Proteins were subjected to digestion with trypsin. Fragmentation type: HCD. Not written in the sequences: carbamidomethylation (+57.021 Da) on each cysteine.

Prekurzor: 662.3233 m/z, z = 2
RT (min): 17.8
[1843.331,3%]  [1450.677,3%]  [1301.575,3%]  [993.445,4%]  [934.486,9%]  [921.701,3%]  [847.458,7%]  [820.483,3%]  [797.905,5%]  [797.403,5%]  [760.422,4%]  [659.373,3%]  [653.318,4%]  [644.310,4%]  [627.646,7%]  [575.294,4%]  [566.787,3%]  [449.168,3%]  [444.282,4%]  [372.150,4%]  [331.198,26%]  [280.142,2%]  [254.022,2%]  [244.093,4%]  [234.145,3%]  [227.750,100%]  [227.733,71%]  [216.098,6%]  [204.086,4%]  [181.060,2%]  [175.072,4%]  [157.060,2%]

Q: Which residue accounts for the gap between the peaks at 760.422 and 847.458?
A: A difference of 87.036 is observed; it matches serine (S), residue mass 87.032.

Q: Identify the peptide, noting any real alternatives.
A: SSSQSSTSQLPSK
P(correct): 0.99
Not ruled out: none found

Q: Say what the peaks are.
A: 157.06 b2-H2O+ | 175.07 b2+ | 234.15 y2+ | 244.09 b3-H2O+ | 331.20 y3+ | 372.15 b4-H2O+ | 444.28 y4+ | 575.29 y11++ | 653.32 precursor-H2O++ | 659.37 y6+ | 760.42 y7+ | 847.46 y8+ | 934.49 y9+ | 993.45 b10+

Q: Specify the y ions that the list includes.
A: y2, y3, y4, y6, y7, y8, y9 and y11.

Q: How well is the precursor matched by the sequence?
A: m/z (calc) = 662.3230; error = +0.5 ppm.

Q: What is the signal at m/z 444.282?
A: The annotation at m/z 444.282 is y4+, which stands for the last 4 residues (LPSK), charge 1+.